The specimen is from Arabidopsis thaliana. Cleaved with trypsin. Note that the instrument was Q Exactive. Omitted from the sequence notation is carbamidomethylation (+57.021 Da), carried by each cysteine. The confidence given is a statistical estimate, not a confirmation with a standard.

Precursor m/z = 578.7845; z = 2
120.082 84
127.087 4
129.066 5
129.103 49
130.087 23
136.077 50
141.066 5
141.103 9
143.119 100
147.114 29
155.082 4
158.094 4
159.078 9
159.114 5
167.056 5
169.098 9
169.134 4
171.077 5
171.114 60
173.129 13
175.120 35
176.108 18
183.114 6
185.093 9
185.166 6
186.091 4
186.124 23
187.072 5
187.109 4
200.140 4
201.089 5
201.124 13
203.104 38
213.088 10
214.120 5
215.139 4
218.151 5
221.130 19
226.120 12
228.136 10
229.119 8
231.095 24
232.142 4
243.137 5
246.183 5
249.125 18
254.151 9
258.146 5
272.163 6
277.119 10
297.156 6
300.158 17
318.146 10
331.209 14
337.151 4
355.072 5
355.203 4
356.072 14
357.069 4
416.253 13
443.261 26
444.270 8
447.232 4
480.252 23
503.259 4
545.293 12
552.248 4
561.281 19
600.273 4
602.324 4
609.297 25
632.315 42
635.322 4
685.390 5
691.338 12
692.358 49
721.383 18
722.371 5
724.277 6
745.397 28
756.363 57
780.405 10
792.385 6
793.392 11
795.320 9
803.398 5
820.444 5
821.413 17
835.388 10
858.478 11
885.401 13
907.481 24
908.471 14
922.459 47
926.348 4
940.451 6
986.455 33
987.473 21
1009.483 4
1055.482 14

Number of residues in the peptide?
Residues: 10.

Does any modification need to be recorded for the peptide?
Yes. Mods: oxidation on M8.

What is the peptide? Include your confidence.
#1 AVTEFESM(+15.99)VK (prob. 99%)

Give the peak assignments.
immonium F	120.082
y1-H2O	129.103
y1-NH3	130.087
a2	143.119
y1	147.114
b2	171.114
y2	246.183
b3-H2O	254.151
b3	272.163
y4-CH4SO	416.253
y4	480.252
y5-CH4SO	545.293
y5	609.297
y6	756.363
y7-CH4SO	821.413
y7	885.401
y8-CH4SO	922.459
y8	986.455

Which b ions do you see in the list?
b2 and b3.

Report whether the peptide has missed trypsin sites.
None present.

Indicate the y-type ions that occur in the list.
y1, y2, y4, y5, y6, y7 and y8.